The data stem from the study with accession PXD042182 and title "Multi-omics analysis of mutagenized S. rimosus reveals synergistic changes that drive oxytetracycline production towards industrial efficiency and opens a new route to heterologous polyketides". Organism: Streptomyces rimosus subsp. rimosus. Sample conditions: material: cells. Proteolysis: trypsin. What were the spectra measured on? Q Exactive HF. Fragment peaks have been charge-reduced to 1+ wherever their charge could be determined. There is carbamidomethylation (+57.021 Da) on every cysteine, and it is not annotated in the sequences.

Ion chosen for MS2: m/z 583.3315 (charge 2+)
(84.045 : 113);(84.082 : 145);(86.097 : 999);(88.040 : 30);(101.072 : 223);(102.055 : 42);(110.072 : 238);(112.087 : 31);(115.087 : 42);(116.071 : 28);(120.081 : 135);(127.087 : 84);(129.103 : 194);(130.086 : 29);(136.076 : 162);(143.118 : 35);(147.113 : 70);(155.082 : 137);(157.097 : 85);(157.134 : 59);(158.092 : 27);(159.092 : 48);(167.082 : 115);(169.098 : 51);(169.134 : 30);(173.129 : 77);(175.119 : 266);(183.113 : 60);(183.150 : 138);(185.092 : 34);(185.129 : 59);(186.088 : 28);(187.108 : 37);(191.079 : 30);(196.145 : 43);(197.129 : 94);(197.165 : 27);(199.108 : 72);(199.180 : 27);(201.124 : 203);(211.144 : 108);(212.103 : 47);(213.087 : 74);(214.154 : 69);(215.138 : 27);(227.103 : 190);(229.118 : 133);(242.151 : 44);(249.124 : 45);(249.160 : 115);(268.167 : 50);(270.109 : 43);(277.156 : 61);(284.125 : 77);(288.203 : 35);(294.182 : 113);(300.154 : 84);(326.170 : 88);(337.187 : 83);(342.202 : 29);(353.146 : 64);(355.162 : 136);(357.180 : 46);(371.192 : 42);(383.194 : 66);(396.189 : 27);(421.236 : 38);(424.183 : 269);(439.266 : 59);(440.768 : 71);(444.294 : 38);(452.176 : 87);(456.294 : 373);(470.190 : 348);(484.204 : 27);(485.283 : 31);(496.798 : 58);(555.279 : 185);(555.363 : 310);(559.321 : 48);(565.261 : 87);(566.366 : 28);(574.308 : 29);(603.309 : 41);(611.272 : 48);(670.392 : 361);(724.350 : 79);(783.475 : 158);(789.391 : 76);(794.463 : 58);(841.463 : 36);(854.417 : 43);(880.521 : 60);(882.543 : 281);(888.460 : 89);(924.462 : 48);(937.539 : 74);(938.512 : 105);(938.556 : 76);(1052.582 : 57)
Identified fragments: {"86.10": "Imm-L/I", "88.04": "Imm-D", "112.09": "Imm-R-NH3", "158.09": "y1-NH3+", "175.12": "y1+", "201.12": "a2+", "229.12": "b2+", "268.17": "GPL internal", "270.11": "DGP internal", "288.20": "y2+", "326.17": "PLD internal", "383.19": "b4+", "439.27": "y4-NH3+", "440.77": "y8++", "456.29": "y4+", "555.36": "y5+", "670.39": "y6+", "783.48": "y7+", "880.52": "y8+", "937.54": "y9+", "1052.58": "y10+"}
Call: LDGPLDVPALR
Confidence: 0.99
Precursor error: -1.6 ppm
Explained intensity: 35%
Cleavages seen: 9 of 10
Neutral mass: 1164.648 Da